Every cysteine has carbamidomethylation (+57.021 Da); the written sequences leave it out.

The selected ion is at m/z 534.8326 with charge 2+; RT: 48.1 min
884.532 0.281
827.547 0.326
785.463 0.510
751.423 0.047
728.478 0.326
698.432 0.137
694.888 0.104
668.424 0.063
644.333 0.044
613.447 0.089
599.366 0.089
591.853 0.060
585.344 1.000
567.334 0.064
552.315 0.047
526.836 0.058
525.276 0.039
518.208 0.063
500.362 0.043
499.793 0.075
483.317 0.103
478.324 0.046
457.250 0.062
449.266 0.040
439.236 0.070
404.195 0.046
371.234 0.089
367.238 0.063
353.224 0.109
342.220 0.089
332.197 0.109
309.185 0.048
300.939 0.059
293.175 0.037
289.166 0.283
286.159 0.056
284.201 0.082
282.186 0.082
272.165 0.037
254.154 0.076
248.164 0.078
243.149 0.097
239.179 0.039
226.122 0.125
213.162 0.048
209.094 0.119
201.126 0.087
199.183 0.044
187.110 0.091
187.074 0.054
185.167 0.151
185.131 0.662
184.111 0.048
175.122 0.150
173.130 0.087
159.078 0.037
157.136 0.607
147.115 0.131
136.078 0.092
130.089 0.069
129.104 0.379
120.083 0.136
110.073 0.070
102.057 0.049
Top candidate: ALVSLPGVGQK
Conf.: very strong
Elemental formula: C48H85N13O14
Monoisotopic mass: 1067.6339 Da
Explained intensity: 57%
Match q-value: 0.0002
From protein: Endonuclease III (nth, A0A2X0QIR4)
Organism: Brochothrix thermosphacta
Interpreted peaks:
| m/z | ion |
|---|---|
| 147.115 | y1 |
| 332.197 | y3 |
| 585.344 | y6 |
| 293.175 | y6 2+ |
| 698.432 | y7 |
| 785.463 | y8 |
| 884.532 | y9 |
| 185.131 | b2 |
| 284.201 | b3 |
| 371.234 | b4 |
| 129.104 | y1-H2O |
| 130.089 | y1-NH3 |
| 353.224 | b4-H2O |
| 157.136 | a2 |
| 173.130 | int SL-CO |
| 185.167 | int LV-CO |
| 187.110 | int VS |
| 201.126 | int SL |
| 213.162 | int LV |
| 254.154 | int PGV |
| 367.238 | int LPGV |
| 439.236 | int PGVGQ |

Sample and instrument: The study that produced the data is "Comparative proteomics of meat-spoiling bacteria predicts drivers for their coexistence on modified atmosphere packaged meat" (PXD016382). Sample details: material: bacterial cells; medium: meat simulation medium; time: exponential growth phase. Protein digestion was performed with trypsin. The mass spectrometer used was Q Exactive HF-X, with HCD as the fragmentation method.